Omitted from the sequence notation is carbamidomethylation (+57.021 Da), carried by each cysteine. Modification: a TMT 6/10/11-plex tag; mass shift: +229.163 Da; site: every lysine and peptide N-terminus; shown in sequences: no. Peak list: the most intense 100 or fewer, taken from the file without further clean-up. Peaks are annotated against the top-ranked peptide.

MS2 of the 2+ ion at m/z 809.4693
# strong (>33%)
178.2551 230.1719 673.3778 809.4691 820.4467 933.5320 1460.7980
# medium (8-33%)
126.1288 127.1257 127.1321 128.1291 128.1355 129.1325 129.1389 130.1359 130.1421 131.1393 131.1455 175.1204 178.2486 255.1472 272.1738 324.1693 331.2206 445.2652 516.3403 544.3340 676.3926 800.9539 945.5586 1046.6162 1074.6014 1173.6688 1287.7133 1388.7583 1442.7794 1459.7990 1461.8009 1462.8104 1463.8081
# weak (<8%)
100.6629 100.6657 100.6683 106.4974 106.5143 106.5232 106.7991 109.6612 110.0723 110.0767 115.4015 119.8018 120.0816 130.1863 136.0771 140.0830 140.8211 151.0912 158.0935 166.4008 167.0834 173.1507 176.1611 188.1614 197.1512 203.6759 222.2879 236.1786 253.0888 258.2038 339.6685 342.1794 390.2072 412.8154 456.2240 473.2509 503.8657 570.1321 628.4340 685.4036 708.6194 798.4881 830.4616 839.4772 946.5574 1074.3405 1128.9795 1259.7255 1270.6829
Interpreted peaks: 120.0816 [F immonium] | 126.1288 [reporter ion] | 127.1257 [reporter ion] | 127.1321 [reporter ion] | 128.1291 [reporter ion] | 128.1355 [reporter ion] | 129.1325 [reporter ion] | 129.1389 [reporter ion] | 130.1359 [reporter ion] | 130.1421 [reporter ion] | 131.1393 [reporter ion] | 131.1455 [reporter ion] | 158.0935 [y1-NH3] | 175.1204 [y1] | 230.1719 [cleaved tag] | 255.1472 [y2-NH3] | 272.1738 [y2] | 331.2206 [b1] | 342.1794 [y3-NH3] | 390.2072 [int. EFI] | 445.2652 [b2] | 456.2240 [y4-NH3] | 473.2509 [y4] | 516.3403 [a3] | 544.3340 [b3] | 673.3778 [b4] | 685.4036 [y6] | 798.4881 [y7] | 800.9539 [precursor-NH3^2] | 809.4691 [precursor^2] | 820.4467 [b5] | 933.5320 [b6] | 945.5586 [y8] | 946.5574 [y8 M+1] | 1046.6162 [b7] | 1074.6014 [y9] | 1173.6688 [y10] | 1259.7255 [b9] | 1270.6829 [y11-NH3] | 1287.7133 [y11]
Sequence: TNVEFIIVNSPR
Match probability: 99%
Other contenders: none
Mods: only the fixed ones | Calculated monoisotopic mass: 1616.9089 Da | Mass error: +9.4 ppm | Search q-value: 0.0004 | From protein: Diaminopimelate epimerase (dapF, B8FSD4) | Protein positions: 195-206 | Organism: Desulfitobacterium hafniense | Precursor neutral mass: 1616.924 Da | Stretches of unproven order: none

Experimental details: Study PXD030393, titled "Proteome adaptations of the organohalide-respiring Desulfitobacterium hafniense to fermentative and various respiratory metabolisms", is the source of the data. Sampled organism(s): Desulfitobacterium hafniense DCB-2. Conditions of this sample: strain: DCB-2; material: cells; extract: OFF-Gel peptide fraction; fraction: 04. Proteolysis: trypsin. Fragment spectra were generated by HCD and measured on Orbitrap Fusion Lumos.